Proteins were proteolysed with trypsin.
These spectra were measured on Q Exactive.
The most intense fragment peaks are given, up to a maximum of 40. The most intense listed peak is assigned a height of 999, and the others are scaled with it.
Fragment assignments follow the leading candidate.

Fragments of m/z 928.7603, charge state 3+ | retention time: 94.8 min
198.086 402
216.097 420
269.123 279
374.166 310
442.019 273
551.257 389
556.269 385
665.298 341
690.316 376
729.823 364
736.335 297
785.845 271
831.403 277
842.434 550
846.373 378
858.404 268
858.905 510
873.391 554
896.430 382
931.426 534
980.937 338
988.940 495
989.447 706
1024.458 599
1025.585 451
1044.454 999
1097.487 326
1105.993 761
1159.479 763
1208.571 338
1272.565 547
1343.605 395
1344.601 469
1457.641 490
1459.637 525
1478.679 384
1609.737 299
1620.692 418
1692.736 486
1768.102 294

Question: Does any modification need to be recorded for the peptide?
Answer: Yes, the following: deamidation on N9.

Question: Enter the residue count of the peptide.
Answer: Number of residues: 26.

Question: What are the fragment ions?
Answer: int(SQ-H2O) at 198.09, int(SQ) at 216.10, b(3)-H2O+ at 269.12, b(4)+ at 374.17, y(4)+ at 551.26, b(6)-H2O+ at 556.27, y(5)+ at 665.30, y(6)+ at 736.34, y(15)++ at 846.37, y(7)+ at 873.39, y(17)++ at 931.43, y(18)++ at 988.94, y(18)++ M+1 at 989.45, y(19)++ at 1024.46, y(9)+ at 1044.45, y(20)-NH3++ at 1097.49, y(20)++ at 1105.99, y(10)+ at 1159.48, y(11)+ at 1272.57, y(12)+ at 1343.61, y(12)+ M+1 at 1344.60, y(13)+ at 1457.64, y(14)+ at 1620.69

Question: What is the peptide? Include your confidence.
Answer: ASQSSLYAN(+0.98)GIAYNAIDGNHANNFDR (confident, 99%)

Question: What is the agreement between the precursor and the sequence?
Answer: The mass error is +2.0 ppm, as the calculated m/z is 928.7585.

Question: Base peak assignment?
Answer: m/z 1044.454: y(9)+, the last 9 residues (GNHANNFDR), charge 1+.

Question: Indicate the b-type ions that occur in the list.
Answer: b4.

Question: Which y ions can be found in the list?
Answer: y4, y5, y6, y7, y9, y10, y11, y12, y13, y14, y15, y17, y18, y19 and y20.